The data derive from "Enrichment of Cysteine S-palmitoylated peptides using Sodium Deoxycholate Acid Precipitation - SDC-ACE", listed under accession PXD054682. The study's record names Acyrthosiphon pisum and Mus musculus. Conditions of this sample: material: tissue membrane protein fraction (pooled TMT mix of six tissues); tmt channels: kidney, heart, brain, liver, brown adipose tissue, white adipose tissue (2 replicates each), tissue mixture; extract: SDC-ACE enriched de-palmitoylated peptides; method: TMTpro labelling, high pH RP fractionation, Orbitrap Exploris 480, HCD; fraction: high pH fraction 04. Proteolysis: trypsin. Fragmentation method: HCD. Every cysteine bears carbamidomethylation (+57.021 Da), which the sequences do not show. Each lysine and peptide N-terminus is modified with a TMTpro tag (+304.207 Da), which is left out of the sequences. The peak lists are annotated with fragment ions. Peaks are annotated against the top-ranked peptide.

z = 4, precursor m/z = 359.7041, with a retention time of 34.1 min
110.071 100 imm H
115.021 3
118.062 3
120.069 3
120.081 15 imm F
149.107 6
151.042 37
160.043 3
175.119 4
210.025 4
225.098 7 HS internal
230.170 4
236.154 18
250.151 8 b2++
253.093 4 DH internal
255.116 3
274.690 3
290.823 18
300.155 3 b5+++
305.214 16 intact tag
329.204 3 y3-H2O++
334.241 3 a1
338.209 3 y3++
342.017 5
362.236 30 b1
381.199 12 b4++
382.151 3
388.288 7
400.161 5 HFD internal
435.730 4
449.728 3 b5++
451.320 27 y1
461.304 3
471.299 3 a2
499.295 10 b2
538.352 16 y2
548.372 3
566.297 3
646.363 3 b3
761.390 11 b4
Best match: GHFDHSK
Certainty: 99%
Alternative assignments: none
Molecular formula: C52[13C]14H100N14[15N]4O17
Precursor error: +0.6 ppm
Cleavages seen: 6 of 6
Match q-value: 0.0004
Protein match: Surfeit locus protein 1 (Surf1, P09925)
Precursor neutral mass: 1434.787 Da